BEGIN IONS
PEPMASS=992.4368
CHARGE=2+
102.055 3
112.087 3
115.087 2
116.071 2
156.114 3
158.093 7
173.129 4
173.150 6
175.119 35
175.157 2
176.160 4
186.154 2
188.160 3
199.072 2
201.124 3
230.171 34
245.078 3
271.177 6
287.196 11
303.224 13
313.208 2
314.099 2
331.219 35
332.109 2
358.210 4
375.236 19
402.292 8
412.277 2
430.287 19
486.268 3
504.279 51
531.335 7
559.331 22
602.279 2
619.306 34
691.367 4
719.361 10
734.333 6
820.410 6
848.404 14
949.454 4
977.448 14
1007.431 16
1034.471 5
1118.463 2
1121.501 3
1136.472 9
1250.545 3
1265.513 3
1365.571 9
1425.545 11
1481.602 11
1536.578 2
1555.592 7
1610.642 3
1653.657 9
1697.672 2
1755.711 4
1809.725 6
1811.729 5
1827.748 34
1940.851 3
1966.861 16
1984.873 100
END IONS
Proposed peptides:
1. (tmt)-TVEC(cam)EEGSEDDESLR, 99%
Modifications: a TMT 6/10/11-plex tag on the N-terminus and carbamidomethylation on C4
Monoisotopic mass: 1982.8578 Da
Error: +0.6 ppm
Intensity explained: 66%
Bonds covered: 13 of 14
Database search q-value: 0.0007
Precursor neutral mass: 1982.859 Da
Stretches of unproven order: S13-L14
Fragment ions: imm(E) = 102.06; imm(R-NH3) = 112.09; y_1-NH3 = 158.09; int. SL-CO = 173.13; y_1 = 175.12; int. SL = 201.12; tag ion = 230.17; int. ED = 245.08; y_2-NH3 = 271.18; a_1 = 303.22; int. SED-H2O = 314.10; b_1 = 331.22; int. SED = 332.11; y_3-NH3 = 358.21; y_3 = 375.24; a_2 = 402.29; b_2-H2O = 412.28; b_2 = 430.29; y_4-H2O = 486.27; y_4 = 504.28; a_3 = 531.34; b_3 = 559.33; y_5-NH3 = 602.28; y_5 = 619.31; a_4 = 691.37; b_4 = 719.36; y_6 = 734.33; a_5 = 820.41; b_5 = 848.40; a_6 = 949.45; b_6 = 977.45; y_9 = 1007.43; b_7 = 1034.47; y_10-H2O = 1118.46; b_8 = 1121.50; y_10 = 1136.47; b_9 = 1250.55; y_11 = 1265.51; b_10 = 1365.57; y_12 = 1425.55; y_13-H2O = 1536.58; y_14 = 1653.66

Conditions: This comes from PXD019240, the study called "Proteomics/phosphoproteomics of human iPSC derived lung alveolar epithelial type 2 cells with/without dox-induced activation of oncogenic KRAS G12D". The sample originates from Homo sapiens. Sample conditions: strain: iPSC line with NKX2-1 GFP and SFTPC tdTomato reporters; material: iPSC-derived alveolar epithelial type 2 cells; genotype: doxycycline-inducible KRAS G12D in AAVS1; extract: whole proteome; tmt mix: doxycycline vs vehicle. The proteins had been digested by trypsin. These spectra were measured on Q Exactive HF-X. Fragments with a clear isotope pattern were recalculated as singly charged ions.